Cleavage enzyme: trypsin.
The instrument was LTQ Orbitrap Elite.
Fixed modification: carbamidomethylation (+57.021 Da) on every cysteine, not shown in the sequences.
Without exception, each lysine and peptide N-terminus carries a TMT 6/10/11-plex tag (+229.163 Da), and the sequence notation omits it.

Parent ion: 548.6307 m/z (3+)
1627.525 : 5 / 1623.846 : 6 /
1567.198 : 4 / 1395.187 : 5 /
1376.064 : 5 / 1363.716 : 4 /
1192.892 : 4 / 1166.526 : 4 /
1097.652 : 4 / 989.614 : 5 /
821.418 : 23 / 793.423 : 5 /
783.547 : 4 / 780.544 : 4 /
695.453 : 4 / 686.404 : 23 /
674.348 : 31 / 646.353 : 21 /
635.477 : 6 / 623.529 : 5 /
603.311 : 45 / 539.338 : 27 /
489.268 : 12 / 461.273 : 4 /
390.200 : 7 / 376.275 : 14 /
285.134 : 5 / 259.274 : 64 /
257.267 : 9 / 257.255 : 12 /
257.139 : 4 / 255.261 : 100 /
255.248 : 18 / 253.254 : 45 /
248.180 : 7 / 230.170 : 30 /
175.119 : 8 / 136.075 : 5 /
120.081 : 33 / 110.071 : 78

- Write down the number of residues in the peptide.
  Peptide length = 9 residues.

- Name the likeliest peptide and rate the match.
  1. CVNAFHFYK, 99%

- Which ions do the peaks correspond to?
  110.071 imm H, 603.311 b3, 120.081 imm F, 674.348 b4, 230.170 whole tag, 539.338 y2, 821.418 b5, 686.404 y3, 646.353 a4, 376.275 y1, 489.268 b2, 390.200 b1, 793.423 a5, 136.075 imm Y, 285.134 internal FH, 461.273 a2, 257.139 internal FH-CO

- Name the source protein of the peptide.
  Uncharacterized protein (MGAL_10B019664, A0A8B6DT98), residues 77 to 85.

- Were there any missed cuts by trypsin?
  Count: 0.

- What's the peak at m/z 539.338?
  The ion observed at m/z 539.338 is y2. It represents the last 2 residues (YK), charge 1+.

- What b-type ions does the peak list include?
  b1, b2, b3, b4 and b5.